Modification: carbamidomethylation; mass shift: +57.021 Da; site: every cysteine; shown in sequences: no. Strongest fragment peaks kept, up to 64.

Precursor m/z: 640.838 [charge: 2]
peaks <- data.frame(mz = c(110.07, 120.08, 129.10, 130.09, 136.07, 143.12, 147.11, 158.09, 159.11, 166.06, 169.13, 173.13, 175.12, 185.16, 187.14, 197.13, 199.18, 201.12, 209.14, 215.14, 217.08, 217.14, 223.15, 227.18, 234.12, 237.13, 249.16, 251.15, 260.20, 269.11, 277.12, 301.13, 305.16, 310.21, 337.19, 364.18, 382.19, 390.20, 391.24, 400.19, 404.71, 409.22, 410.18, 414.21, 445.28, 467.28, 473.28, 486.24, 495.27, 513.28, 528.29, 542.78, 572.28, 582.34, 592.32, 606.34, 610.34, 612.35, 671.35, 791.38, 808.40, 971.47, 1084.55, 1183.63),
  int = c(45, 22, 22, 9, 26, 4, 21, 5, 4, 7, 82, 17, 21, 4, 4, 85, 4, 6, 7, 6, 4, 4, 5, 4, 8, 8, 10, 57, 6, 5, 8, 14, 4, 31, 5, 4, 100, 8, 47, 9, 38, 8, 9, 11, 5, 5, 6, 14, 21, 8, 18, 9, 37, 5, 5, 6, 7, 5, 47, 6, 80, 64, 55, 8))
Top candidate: PVLYHVYSFR - 99%
Elemental formula: C63H89N15O14; Theoretical neutral mass: 1279.6713 Da; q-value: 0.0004; Species: Homo sapiens
Annotated peaks:
mz,ion
110.07,imm H
120.08,imm F
136.07,imm Y
158.09,y1-NH3
169.13,a2
175.12,y1
197.13,b2
209.14,int HV-CO
237.13,int HV
301.13,int YH
305.16,y2-NH3
310.21,b3
400.19,int YHV
404.71,y6(2+)
409.22,y3
414.21,int LYH
445.28,a4
473.28,b4
486.24,y7(2+)
513.28,int VLYH
542.78,y8(2+)
572.28,y4
592.32,y9(2+)
671.35,y5
791.38,y6-NH3
808.40,y6
971.47,y7
1084.55,y8
1183.63,y9

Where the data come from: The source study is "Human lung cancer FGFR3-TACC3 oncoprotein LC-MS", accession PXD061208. Species: Homo sapiens. RIPA lysis, anti-FLAG M2 bead immunoprecipitation, FASP trypsin digestion; nanoLC (C18, 60 min gradient) on Orbitrap Exploris 480 with FAIMS (-40/-60 V), DDA HCD, label-free. Sample details: strain: A549; material: cell lysate immunoprecipitate; extract: anti-FLAG immunoprecipitation. Proteolysis: trypsin. Note that the data were acquired on Orbitrap Exploris 480 with HCD fragmentation.